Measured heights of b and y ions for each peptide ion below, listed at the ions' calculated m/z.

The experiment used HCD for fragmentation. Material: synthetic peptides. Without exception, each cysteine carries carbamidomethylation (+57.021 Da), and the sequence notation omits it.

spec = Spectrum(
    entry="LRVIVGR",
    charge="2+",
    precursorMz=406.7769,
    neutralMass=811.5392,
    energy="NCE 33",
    productMz=[175.119, 232.140, 270.192, 331.209, 350.235, 369.261, 444.293, 482.345, 543.361, 581.413, 638.435],
    RelativeIntensity=[629, 110, 180, 220, 120, 80, 440, 250, 999, 250, 190],
    label=["y1+", "y2+", "b2+", "y3+", "y6++", "b3+", "y4+", "b4+", "y5+", "b5+", "b6+"]
)

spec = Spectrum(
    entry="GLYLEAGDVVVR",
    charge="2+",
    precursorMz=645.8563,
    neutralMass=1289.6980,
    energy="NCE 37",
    productMz=[171.113, 175.119, 274.187, 334.176, 373.256, 447.260, 472.324, 587.351, 644.373, 715.410, 844.452, 957.536, 1120.600],
    RelativeIntensity=[170, 370, 110, 450, 120, 20, 749, 100, 529, 939, 999, 490, 120],
    label=["b2+", "y1+", "y2+", "b3+", "y3+", "b4+", "y4+", "y5+", "y6+", "y7+", "y8+", "y9+", "y10+"]
)

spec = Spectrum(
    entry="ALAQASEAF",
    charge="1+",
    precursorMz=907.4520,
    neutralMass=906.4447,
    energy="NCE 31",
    productMz=[166.086, 185.128, 237.123, 256.166, 366.166, 384.224, 455.261, 542.293, 652.294, 671.336, 742.373],
    RelativeIntensity=[102, 999, 179, 884, 90, 999, 833, 243, 102, 295, 192],
    label=["y1+", "b2+", "y2+", "b3+", "y3+", "b4+", "b5+", "b6+", "y6+", "b7+", "b8+"]
)

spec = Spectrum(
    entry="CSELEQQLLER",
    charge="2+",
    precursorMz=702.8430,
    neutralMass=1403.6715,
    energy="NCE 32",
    productMz=[175.119, 248.070, 304.162, 377.113, 393.727, 417.246, 458.248, 490.197, 514.790, 530.330, 579.312, 619.239, 622.828, 658.388, 747.298, 786.447, 875.356, 915.489, 988.440, 1028.573, 1157.616, 1230.567, 1244.648],
    RelativeIntensity=[190, 202, 59, 143, 48, 71, 619, 119, 654, 119, 297, 83, 999, 131, 36, 155, 36, 226, 36, 155, 95, 202, 36],
    label=["y1+", "b2+", "y2+", "b3+", "y6++", "y3+", "y7++", "b4+", "y8++", "y4+", "y9++", "b5+", "y10++", "y5+", "b6+", "y6+", "b7+", "y7+", "b8+", "y8+", "y9+", "b10+", "y10+"]
)